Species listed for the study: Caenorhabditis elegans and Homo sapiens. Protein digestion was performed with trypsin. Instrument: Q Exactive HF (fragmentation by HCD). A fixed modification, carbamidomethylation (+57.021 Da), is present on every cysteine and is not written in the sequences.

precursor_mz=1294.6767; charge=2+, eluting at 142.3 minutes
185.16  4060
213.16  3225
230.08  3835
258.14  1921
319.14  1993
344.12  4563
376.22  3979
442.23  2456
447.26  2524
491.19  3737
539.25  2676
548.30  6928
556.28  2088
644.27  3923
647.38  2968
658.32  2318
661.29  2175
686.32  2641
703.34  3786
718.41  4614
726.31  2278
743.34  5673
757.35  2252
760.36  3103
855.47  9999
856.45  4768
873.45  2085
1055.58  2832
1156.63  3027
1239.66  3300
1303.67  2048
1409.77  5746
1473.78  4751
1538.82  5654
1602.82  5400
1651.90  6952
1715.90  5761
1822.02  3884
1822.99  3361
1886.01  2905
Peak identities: 376.22 y_3+ +TQK; 447.26 y_4+ +A; 548.30 y_5+ +T; 647.38 y_6+ +V; 718.41 y_7+ +A; 855.47 y_8+ +H; 1055.58 y_10+ +TV; 1156.63 y_11+ +T; 1303.67 y_12+ +M[Oxidation]; 1473.78 y_14+ +GL; 1602.82 y_15+ +E; 1715.90 y_16+ +I; 1886.01 y_18+ +GI; 213.16 b_2+ +VI; 442.23 b_4+ +ND; 556.28 b_5+ +N; 703.34 b_6+ +F; 760.36 b_7+ +G; 873.45 b_8+ +I; 258.14 y_2-NH3+; 1239.66 y_12-CH4SO+; 1409.77 y_14-CH4SO+; 1538.82 y_15-CH4SO+; 1651.90 y_16-CH4SO+; 1822.02 y_18-CH4SO+; 539.25 b_5-NH3+; 686.32 b_6-NH3+; 743.34 b_7-NH3+; 185.16 a_2+; 230.08 internal-ND; 319.14 internal-NFG; 344.12 internal-NDN; 491.19 internal-NDNF
Proposed peptide: VINDNFGIIEGLM[Oxidation]TTVHAVTATQK (99%)
Mods: oxidation on M13 | Chemical formula: C113H186N30O37S | Error: +2.8 ppm | Explained intensity: 86% | Cleavages seen: 17 of 23 | Residues the ladder does not order: V1-I2, N3-D4, G11-L12, T15-V16, T22-K24